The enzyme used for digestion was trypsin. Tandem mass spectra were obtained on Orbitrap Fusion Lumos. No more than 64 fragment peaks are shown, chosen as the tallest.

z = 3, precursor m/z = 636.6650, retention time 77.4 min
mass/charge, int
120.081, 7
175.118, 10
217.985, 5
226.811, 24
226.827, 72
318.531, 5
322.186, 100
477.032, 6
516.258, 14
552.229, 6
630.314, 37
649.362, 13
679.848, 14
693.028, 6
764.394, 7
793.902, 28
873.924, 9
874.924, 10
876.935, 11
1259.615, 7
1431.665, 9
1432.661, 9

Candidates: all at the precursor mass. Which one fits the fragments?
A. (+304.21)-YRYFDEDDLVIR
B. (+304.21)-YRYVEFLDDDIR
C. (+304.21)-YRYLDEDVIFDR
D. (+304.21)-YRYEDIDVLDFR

Option D.

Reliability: 99%
Fragment assignments: 322.186: y(2), 630.314: b(7)++, 793.902: b(10)++, 516.258: b(5)++, 679.848: b(8)++, 649.362: y(5), 175.118: y(1), 120.081: immonium F, 764.394: y(6), 1259.615: b(7)